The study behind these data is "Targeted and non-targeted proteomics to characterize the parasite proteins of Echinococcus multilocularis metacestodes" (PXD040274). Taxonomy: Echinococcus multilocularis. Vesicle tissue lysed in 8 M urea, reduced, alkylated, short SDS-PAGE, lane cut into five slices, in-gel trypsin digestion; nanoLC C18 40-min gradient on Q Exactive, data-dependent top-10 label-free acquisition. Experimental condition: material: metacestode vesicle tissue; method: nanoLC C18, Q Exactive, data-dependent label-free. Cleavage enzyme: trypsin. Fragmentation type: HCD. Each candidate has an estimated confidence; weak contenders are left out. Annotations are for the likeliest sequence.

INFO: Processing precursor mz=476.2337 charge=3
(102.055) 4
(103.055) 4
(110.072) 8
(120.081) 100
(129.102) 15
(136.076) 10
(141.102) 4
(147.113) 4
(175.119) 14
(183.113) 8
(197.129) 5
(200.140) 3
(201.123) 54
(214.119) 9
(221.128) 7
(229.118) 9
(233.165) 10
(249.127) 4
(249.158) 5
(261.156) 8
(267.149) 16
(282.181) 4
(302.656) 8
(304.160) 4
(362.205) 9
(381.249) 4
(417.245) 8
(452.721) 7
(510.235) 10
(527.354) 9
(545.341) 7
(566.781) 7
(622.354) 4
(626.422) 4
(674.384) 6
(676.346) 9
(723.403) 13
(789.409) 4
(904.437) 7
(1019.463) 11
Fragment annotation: 175.119 y1 +R; 304.160 y2 +E; 417.245 y3 +L; 545.341 y4 +K; 674.384 y5 +E; 789.409 y6 +D; 904.437 y7 +D; 452.721 y7^2+; 1019.463 y8 +D; 510.235 y8^2+; 566.781 y9^2+ +L; 267.149 a2; 201.123 internal LD-28; 229.118 internal LD; 102.055 imm(E); 120.081 imm(F)
Ranking:
1. FFLDDDEKLER (0.99)
PTMs: none
Formula: C64H95N15O22
Theoretical neutral mass: 1425.6776 Da
Error: +1.2 ppm
Source protein: Tryptophan--tRNA ligase, cytoplasmic (EmuJ_000394100, A0A068XWZ2)
Position in protein: 349-359
Protein's organism: Echinococcus multilocularis
Observed mass: 1425.679 Da
Order not fixed by the main ion series: none